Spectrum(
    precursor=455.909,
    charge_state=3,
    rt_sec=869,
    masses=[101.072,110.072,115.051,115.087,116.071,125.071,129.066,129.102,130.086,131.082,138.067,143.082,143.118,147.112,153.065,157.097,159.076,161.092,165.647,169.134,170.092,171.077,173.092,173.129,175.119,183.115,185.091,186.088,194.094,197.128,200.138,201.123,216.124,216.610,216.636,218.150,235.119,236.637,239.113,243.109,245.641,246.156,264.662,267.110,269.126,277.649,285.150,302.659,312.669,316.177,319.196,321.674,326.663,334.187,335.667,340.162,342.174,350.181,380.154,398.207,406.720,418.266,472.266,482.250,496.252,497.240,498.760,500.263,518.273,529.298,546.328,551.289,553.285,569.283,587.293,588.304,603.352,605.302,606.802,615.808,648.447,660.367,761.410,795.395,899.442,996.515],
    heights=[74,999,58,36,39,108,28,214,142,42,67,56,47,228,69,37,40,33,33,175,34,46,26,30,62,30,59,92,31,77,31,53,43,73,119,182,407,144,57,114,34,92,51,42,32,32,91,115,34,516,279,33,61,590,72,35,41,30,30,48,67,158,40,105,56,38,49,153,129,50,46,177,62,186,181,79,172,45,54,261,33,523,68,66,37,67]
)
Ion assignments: 101.072 (immonium Q), 110.072 (immonium H), 115.051 (int. GG), 129.102 (y(1)-18), 130.086 (y(1)-17), 131.082 (int. TG-28), 147.112 (y(1)), 157.097 (int. PS-28), 159.076 (int. TG), 169.134 (int. PV-28), 173.092 (int. TA), 185.091 (int. PS), 186.088 (int. GQ), 197.128 (int. PV), 200.138 (y(2)-18), 201.123 (y(2)-17), 216.124 (b(4)^2), 218.150 (y(2)), 235.119 (b(2)), 243.109 (int. GGQ), 264.662 (y(5)-18^2), 316.177 (b(3)-18), 319.196 (y(3)), 334.187 (b(3)), 418.266 (y(4)), 500.263 (b(5)-18), 518.273 (b(5)), 529.298 (y(5)-17), 546.328 (y(5)), 587.293 (b(6)-18), 603.352 (y(6)), 605.302 (b(6)), 660.367 (y(7)), 761.410 (y(8))
Putative IDs: {"HPVPSSTGGQVTAK": 0.99}
Elemental formula: C58H96N18O20; Theoretical neutral mass: 1364.7048 Da; Explained intensity: 64%; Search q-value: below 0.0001

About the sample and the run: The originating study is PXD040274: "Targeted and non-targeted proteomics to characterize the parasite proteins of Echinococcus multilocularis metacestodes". The sample analysed here came from Echinococcus multilocularis. Sample conditions: material: metacestode vesicle tissue; method: nanoLC C18, Q Exactive, data-dependent label-free. enzyme=trypsin. The spectra were recorded with HCD fragmentation.